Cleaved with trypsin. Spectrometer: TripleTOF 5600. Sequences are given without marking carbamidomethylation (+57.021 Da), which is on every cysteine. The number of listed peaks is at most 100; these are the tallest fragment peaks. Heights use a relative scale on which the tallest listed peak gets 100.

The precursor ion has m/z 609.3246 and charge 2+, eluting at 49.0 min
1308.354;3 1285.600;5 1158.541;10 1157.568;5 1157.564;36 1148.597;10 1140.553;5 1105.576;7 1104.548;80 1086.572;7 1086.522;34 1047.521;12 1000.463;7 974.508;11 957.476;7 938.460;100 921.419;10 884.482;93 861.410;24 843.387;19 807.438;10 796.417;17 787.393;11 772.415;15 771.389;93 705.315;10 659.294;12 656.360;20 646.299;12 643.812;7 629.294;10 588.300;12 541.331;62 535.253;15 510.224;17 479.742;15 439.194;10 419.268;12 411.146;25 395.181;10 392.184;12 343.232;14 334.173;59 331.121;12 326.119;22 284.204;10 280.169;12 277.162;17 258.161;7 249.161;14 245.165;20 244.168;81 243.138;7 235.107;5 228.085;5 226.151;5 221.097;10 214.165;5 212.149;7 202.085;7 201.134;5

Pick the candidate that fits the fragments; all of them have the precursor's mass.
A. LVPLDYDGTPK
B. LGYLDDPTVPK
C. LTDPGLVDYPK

Candidate B, LGYLDDPTVPK. How many b and y ions match? 2 for A, 9 for B and 2 for C.

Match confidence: very high
Fragment annotation:
y2 244.168
b3 334.173
y3 343.232
y5 541.331
y6 656.360
b6-H2O 659.294
y7 771.389
y8 884.482
y9 1047.521
y10-H2O 1086.522
y10 1104.548